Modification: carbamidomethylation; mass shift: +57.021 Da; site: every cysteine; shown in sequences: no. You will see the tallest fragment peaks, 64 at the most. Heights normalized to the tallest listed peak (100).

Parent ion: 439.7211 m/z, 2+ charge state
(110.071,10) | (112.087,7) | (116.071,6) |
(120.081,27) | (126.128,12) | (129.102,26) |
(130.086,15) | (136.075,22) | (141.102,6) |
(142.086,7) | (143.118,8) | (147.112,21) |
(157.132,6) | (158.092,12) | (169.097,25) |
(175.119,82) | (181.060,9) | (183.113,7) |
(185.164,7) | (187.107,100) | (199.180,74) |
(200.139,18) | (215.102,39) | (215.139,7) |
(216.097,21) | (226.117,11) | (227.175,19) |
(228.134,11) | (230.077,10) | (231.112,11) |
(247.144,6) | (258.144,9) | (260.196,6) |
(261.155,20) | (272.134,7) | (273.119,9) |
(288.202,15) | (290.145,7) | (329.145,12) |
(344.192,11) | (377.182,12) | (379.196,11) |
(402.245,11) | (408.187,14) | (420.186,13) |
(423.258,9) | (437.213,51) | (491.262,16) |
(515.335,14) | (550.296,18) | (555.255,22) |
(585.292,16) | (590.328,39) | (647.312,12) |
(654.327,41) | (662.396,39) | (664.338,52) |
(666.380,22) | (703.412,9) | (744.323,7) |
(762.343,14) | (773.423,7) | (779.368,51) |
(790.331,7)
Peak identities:
y1	175.119
y2	290.145
y3	437.213
y4	550.296
y5	664.338
y6	779.368
b2	215.102
b3	329.145
y1-NH3	158.092
y2-H2O	272.134
y2-NH3	273.119
y3-NH3	420.186
y5-NH3	647.312
y6-NH3	762.343
a2	187.107
int. NI-CO	200.139
int. NI	228.134
int. DN	230.077
imm(R-NH3)	112.087
imm(F)	120.081
Likeliest peptide: VDNIFDR [probable]
PTMs: none
Formula: C38H59N11O13
Theoretical neutral mass: 877.4294 Da
Precursor mass error: -2.0 ppm
Explained intensity: 44%
Backbone bonds with an ion: 6 of 6
Measured neutral mass: 877.428 Da

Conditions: Proteins were cut into peptides with trypsin. The fragmentation method was HCD, and the measurements were made on Q Exactive.